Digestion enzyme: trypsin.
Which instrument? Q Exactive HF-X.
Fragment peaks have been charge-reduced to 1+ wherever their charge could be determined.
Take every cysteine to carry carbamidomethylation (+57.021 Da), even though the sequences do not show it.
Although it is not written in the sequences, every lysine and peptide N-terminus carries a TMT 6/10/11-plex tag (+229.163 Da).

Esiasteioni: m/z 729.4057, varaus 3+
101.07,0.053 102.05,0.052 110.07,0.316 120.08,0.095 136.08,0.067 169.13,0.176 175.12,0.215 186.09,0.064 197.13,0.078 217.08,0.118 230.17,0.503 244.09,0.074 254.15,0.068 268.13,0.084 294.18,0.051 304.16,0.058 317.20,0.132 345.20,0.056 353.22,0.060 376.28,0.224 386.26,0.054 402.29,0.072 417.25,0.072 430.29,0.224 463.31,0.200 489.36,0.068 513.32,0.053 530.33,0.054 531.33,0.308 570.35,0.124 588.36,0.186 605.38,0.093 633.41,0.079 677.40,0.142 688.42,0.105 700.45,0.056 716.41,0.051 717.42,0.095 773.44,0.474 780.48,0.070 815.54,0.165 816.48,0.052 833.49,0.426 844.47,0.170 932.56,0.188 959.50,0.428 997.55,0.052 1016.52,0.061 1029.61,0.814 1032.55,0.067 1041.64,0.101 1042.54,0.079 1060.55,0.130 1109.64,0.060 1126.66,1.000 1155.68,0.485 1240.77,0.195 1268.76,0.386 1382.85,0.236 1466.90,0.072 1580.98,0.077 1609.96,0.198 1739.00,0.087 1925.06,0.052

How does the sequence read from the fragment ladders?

At charge 3+, a precursor m/z of 729.4057 gives a neutral mass of 2185.195 Da.

y ions: C-terminus first, starting mass water plus a proton (19.018):
y1 175.12: +156.10 = R
y2 304.16: +129.04 = E
y3 417.25: +113.09 = L/I
y4 530.33: +113.08 = L/I
y5 677.40: +147.07 = F
y? 833.49: +156.09 = perhaps R, or G + V (order unknown)
y? 932.56: +99.07 = V
y? 1029.61: +97.05 = P
y? 1126.66: +97.05 = P
MH+ exceeds the last y ion by 1059.54, corresponding to a stretch that the mass alone does not identify

From a start of one proton (1.007), the b ions read from the N-terminal end:
b1 317.20: +316.19 = S with the terminal +229.16
b2 430.29: +113.09 = L/I
b3 531.33: +101.04 = T
b4 588.36: +57.03 = G
b5 716.41: +128.05 = Q
b6 773.44: +57.03 = G
b7 844.47: +71.03 = A
b8 959.50: +115.03 = D
b9 1060.55: +101.05 = T

Partial sequence: SLTGQGADTPPV<gap 156.09>FLLER. I and L are not distinguished.

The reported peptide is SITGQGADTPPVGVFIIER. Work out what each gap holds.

- GV: calculated 156.090, observed 156.09
Total: 2185.195 Da calculated, 2185.195 Da from the precursor.

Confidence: almost certain, 99%
Peak annotations:
* 101.07 = Q immonium
* 102.05 = E immonium
* 120.08 = F immonium
* 169.13 = internal PV-CO
* 175.12 = y1+
* 186.09 = internal GQ
* 197.13 = internal PV
* 217.08 = internal DT
* 230.17 = cleaved tag
* 244.09 = internal GAD
* 254.15 = internal PVG
* 294.18 = internal PPV
* 304.16 = y2+
* 317.20 = b1+
* 353.22 = internal PVGV
* 402.29 = a2+
* 417.25 = y3+
* 430.29 = b2+
* 513.32 = b3-H2O+
* 530.33 = y4+
* 531.33 = b3+
* 570.35 = b4-H2O+
* 588.36 = b4+
* 677.40 = y5+
* 688.42 = a5+
* 716.41 = b5+
* 773.44 = b6+
* 816.48 = a7+
* 833.49 = y7+
* 844.47 = b7+
* 932.56 = y8+
* 959.50 = b8+
* 1029.61 = y9+
* 1032.55 = a9+
* 1042.54 = b9-H2O+
* 1060.55 = b9+
* 1109.64 = y10-NH3+
* 1126.66 = y10+